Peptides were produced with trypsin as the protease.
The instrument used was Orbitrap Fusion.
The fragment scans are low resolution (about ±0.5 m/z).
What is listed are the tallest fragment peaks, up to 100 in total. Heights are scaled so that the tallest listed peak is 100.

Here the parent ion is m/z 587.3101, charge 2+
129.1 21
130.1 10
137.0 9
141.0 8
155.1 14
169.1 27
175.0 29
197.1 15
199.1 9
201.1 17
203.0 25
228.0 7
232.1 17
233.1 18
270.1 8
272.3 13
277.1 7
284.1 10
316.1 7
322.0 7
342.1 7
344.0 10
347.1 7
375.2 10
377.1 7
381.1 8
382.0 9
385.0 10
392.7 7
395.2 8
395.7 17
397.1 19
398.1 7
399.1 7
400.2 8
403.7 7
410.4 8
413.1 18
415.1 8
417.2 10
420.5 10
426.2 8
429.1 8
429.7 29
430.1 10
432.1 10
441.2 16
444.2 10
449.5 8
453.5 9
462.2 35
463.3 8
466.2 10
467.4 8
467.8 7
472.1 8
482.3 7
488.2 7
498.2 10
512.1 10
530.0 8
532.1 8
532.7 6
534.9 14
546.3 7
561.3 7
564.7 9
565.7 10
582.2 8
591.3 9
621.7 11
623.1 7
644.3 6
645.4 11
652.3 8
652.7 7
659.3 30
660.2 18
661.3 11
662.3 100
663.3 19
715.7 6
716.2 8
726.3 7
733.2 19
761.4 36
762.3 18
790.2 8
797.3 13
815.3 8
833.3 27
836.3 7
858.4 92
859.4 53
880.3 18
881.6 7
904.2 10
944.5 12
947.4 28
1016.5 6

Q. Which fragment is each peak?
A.
375.2 y3 +TVR
462.2 y4 +S
591.3 y5 +E
662.3 y6 +A
761.4 y7 +V
858.4 y8 +P
429.7 y8^2
203.0 b2 +SD
316.1 b3 +I
413.1 b4 +P
644.3 y6-H2O
395.2 b4-H2O
175.0 y1 or a2
463.3 y4 M+1
663.3 y6 M+1
762.3 y7 M+1
859.4 y8 M+1

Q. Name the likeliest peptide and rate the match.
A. SDIPVAESTVR
Confidence: 99%

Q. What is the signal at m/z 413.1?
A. m/z 413.1: b4, the first 4 residues (SDIP), charge 1+.

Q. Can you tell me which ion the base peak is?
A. It is y6 at m/z 662.3: the last 6 residues (AESTVR), charge 1+.

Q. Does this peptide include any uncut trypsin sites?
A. No.

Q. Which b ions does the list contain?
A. b2, b3 and b4.